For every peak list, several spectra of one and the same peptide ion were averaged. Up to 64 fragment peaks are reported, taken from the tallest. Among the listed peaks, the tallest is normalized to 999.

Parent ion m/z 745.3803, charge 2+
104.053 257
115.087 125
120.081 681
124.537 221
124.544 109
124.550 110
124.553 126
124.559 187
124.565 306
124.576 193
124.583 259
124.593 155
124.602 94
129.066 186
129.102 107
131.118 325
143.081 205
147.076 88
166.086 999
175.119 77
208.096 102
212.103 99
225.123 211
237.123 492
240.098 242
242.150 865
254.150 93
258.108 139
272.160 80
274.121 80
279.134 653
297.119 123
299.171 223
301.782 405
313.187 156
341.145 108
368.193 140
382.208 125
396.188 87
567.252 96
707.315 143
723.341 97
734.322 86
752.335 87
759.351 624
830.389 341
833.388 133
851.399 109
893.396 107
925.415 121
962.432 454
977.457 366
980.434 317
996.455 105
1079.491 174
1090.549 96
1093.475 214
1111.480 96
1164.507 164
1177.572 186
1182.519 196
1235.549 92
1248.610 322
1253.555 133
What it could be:
- IQASLFAPNEEE[Methyl]K (90%)
Mods: methylation on E12 | Elemental formula: C66H104N16O23 | Calculated mass: 1488.7460 Da | Explained intensity: 30% | Backbone bonds with an ion: 6 of 12 | Protein match: Anthranilate synthase component 1 (trpE, P00895) | Protein positions: 193-205 | Order not fixed by the main ion series: I1-Q2, P8-K13
Ion assignments: 242.150: b2; 120.081: immonium F; 759.351: y6; 977.457: y8; 830.389: y7; 1248.610: y11; 225.123: b2-NH3; 1177.572: y10; 313.187: b3; 382.208: b4-H2O; 341.145: PNE internal; 129.102: y1-H2O; 1090.549: y9; 272.160: y2-H2O

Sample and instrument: The biological source of the sample is Escherichia coli. Fragment ions were generated by HCD.